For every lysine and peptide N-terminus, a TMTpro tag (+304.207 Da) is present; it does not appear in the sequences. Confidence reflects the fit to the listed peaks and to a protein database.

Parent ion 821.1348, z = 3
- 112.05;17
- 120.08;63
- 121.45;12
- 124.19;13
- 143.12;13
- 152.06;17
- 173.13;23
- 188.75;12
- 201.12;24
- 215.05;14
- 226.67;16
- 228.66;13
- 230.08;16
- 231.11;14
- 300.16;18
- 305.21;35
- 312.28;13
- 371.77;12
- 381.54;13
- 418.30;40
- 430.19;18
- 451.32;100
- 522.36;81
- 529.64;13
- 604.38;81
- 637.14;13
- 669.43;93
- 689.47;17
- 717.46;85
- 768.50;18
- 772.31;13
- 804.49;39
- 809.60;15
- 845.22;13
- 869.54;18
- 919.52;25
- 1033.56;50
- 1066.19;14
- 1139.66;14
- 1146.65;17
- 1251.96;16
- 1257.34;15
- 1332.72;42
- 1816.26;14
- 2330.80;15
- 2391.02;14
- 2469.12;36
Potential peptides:
#1 LWISN[Deamidated]GGLADIFTVFAK (0.99)
Molecular formula: C105[13C]14H183N21[15N]4O30
Precursor error: -3.6 ppm
Cleavages seen: 13 of 16
Taxon: Homo sapiens
Precursor neutral mass: 2460.383 Da
Order taken from the database: A9-D10, I11-F12
What each peak is: 451.32 (y1) | 522.36 (y2) | 669.43 (y3) | 768.50 (y4) | 869.54 (y5) | 418.30 (b1) | 604.38 (b2) | 717.46 (b3) | 804.49 (b4) | 919.52 (b5) | 1033.56 (b7) | 1146.65 (b8) | 1332.72 (b10) | 689.47 (a3) | 173.13 (int(IS-CO)) | 201.12 (int(IS)) | 230.08 (int(N[Deamidated]GG)) | 300.16 (int(LAD)) | 120.08 (imm(F)) | 305.21 (intact tag)

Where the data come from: The material is from Homo sapiens. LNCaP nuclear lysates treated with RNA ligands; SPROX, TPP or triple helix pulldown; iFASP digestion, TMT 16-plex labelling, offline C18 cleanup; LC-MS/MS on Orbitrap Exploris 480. Sample details: strain: LNCaP; material: nuclear lysate. Proteolytic enzyme: trypsin. The mass spectrometer used was Orbitrap Exploris 480, with HCD as the fragmentation method.